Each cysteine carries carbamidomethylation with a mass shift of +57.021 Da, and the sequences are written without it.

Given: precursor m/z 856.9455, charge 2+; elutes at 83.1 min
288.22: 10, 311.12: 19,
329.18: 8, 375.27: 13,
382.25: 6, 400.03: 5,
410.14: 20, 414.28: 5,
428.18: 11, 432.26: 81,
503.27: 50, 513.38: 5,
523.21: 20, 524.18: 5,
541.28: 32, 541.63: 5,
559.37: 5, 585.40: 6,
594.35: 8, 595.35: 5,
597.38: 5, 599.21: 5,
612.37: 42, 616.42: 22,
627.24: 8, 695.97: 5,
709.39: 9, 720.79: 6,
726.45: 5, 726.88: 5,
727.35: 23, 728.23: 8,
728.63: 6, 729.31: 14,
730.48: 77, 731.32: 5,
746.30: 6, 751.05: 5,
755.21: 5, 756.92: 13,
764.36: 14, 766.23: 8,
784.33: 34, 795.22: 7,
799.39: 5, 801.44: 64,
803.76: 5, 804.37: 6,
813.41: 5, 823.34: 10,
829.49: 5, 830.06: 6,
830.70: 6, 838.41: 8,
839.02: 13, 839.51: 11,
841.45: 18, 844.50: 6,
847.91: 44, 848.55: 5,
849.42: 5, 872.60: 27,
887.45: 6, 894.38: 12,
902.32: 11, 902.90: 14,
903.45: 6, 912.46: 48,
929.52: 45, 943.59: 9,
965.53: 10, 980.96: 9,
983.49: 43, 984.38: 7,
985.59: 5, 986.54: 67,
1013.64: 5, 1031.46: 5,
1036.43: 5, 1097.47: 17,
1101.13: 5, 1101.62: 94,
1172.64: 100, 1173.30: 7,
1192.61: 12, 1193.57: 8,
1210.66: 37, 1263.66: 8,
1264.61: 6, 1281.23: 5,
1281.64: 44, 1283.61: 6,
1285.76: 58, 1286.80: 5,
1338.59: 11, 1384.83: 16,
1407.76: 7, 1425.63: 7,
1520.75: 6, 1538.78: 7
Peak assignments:
| m/z | ion |
|---|---|
| 288.22 | y2 |
| 375.27 | y3 |
| 432.26 | y4 |
| 503.27 | y5 |
| 616.42 | y6 |
| 730.48 | y7 |
| 801.44 | y8 |
| 872.60 | y9 |
| 929.52 | y10 |
| 986.54 | y11 |
| 1101.62 | y12 |
| 1172.64 | y13 |
| 1285.76 | y14 |
| 1384.83 | y15 |
| 756.92 | y16^2 |
| 329.18 | b3 |
| 428.18 | b4 |
| 541.28 | b5 |
| 612.37 | b6 |
| 727.35 | b7 |
| 784.33 | b8 |
| 841.45 | b9 |
| 912.46 | b10 |
| 983.49 | b11 |
| 1097.47 | b12 |
| 1210.66 | b13 |
| 1281.64 | b14 |
| 1338.59 | b15 |
| 1425.63 | b16 |
| 1538.78 | b17 |
| 414.28 | y4-H2O |
| 311.12 | b3-H2O |
| 410.14 | b4-H2O |
| 523.21 | b5-H2O |
| 594.35 | b6-H2O |
| 709.39 | b7-H2O |
| 823.34 | b9-H2O |
| 894.38 | b10-H2O |
| 965.53 | b11-H2O |
| 1192.61 | b13-H2O |
| 1263.66 | b14-H2O |
| 1407.76 | b16-H2O |
| 1520.75 | b17-H2O |
| 513.38 | a5 |
| 813.41 | a9 |
| 847.91 | p-H2O^2 |
| 524.18 | b5-H2O M+1 |
| 728.23 | b7 M+1 |
| 731.32 | y7 M+1 |
| 984.38 | b11 M+1 |
| 1286.80 | y14 M+1 |
Top hit: EAQVLADGGAANLAGSLR 0.99
Modifications: none | Error: -5.2 ppm | Intensity explained: 81% | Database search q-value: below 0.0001 | Species: Prymnesium parvum | Measured neutral mass: 1711.876 Da

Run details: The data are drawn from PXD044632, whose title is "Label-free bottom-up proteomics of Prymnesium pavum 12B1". Derived from Prymnesium parvum. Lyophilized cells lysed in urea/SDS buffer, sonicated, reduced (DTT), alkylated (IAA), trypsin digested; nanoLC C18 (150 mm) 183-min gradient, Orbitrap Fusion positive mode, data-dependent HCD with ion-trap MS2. Sample details: strain: 12B1; material: lyophilized cell pellet; extract: tryptic peptides (urea/SDS lysate). Digested with trypsin. Fragmentation: CID; instrument: Orbitrap Fusion. The fragment scans are low resolution (about ±0.5 m/z).